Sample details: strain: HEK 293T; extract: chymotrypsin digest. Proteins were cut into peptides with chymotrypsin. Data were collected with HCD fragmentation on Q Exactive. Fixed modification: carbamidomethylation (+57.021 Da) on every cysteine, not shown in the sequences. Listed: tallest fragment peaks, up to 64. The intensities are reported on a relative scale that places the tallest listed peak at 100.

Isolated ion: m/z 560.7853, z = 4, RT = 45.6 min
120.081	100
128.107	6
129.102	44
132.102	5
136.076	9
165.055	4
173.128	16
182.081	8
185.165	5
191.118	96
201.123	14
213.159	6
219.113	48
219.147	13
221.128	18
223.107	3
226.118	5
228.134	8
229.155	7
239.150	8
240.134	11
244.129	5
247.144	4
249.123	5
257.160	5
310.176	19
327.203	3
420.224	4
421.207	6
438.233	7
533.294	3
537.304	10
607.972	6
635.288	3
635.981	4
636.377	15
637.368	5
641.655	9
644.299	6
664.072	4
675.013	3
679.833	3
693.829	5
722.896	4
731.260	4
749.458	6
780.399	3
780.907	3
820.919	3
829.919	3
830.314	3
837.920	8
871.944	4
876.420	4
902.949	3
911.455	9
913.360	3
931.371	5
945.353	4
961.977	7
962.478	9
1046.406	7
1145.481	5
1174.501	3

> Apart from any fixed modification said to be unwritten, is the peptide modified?
The answer is no.

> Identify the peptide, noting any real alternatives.
AFVTFDDHDTVDKIVVQKY
Chance of being right: 99%
Alternatives: none close

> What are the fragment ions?
120.08: F immonium; 136.08: Y immonium; 173.13: VT-CO internal; 182.08: y1; 185.17: IV-CO internal; 191.12: a2; 201.12: VT internal; 213.16: IV internal; 219.11: b2; 219.15: FV-CO internal; 221.13: TF-CO internal; 228.13: VQ internal; 244.13: DK internal; 247.14: FV internal; 249.12: TF internal; 257.16: QK internal; 310.18: y2; 327.20: VVQ internal; 420.22: y3-H2O; 421.21: y3-NH3; 438.23: y3; 537.30: y4; 607.97: y15^3; 636.38: y5; 641.66: y16^3; 722.90: y12^2; 749.46: y6; 837.92: y14^2; 902.95: y15-NH3^2; 911.46: y15^2; 961.98: y16^2; 962.48: y16^2 M+1